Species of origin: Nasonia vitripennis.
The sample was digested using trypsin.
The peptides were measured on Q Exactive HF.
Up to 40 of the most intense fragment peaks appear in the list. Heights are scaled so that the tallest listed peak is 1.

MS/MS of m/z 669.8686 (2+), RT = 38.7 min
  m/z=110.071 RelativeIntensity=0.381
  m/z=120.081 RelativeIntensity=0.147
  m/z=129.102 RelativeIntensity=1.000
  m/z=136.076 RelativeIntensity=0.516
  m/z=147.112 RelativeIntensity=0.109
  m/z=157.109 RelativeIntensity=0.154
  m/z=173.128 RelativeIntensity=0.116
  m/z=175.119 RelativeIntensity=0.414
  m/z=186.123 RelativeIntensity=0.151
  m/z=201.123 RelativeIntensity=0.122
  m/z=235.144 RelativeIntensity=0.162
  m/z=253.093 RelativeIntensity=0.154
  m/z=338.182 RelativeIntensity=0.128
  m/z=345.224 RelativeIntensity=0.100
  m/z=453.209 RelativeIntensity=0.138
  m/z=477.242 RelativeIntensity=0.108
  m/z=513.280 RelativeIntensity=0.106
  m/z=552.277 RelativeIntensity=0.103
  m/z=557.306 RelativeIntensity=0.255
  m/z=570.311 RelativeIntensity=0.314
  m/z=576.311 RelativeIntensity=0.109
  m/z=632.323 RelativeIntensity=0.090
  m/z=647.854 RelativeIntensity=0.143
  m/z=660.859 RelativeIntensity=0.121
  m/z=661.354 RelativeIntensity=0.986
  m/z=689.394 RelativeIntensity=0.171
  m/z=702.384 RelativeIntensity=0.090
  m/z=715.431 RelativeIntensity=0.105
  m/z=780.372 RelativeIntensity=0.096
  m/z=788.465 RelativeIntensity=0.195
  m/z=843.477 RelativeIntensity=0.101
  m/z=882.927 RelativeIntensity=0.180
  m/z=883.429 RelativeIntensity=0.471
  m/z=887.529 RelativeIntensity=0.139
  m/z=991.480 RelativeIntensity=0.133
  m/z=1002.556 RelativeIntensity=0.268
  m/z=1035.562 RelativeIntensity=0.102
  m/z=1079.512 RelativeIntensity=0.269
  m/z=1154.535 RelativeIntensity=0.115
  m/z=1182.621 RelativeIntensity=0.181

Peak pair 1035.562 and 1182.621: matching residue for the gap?
For a gap of 147.059, the match is phenylalanine (F), with residue mass 147.068.

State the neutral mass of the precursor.
Take the m/z, subtract 1.00728, multiply what remains by 2, and you get 1337.723 Da.

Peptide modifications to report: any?
No reportable modification.

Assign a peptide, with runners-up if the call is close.
RFVNVVQTYGR - confident

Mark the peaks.
661.354: precursor-NH3(2+)
136.076: imm(Y)
175.119: y1
1182.621: y10
157.109: y1-H2O
120.081: imm(F)
660.859: precursor-H2O(2+)
715.431: b6
1035.562: y9
843.477: b7

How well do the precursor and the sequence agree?
Theoretical m/z 669.8675; mass error +1.7 ppm.

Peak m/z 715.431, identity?
Ion b6 is the peak at m/z 715.431: the first 6 residues (RFVNVV), charge 1+.

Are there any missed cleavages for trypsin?
Cleavage did not occur after R1; the total is 1.

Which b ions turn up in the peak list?
b6 and b7.